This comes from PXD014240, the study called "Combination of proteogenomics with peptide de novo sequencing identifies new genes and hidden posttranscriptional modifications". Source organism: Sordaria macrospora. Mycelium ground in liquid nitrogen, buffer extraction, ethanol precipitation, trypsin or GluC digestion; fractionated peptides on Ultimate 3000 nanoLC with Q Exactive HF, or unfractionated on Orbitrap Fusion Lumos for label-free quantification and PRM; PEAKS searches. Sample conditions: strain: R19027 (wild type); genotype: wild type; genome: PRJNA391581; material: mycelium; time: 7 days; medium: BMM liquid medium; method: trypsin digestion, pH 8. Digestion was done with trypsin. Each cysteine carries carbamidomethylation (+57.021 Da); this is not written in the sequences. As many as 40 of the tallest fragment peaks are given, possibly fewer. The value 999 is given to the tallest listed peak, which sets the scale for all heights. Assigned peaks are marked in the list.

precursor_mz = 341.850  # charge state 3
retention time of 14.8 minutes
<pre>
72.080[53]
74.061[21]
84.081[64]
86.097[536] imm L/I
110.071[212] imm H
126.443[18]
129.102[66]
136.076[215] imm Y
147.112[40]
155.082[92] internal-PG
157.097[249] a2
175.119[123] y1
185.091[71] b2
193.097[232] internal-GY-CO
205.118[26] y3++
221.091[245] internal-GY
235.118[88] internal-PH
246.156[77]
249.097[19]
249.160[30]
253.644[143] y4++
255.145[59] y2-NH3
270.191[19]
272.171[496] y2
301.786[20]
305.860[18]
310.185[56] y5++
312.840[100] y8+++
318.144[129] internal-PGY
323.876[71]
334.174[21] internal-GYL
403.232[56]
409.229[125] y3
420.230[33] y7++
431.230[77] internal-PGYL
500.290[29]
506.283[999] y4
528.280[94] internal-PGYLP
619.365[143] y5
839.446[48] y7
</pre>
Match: SPGYLPHPR (very high, 99%)
Molecular formula: C47H70N14O12; Calculated monoisotopic mass: 1022.5298 Da; Matched intensity: 88%; Order taken from the database: G3-Y4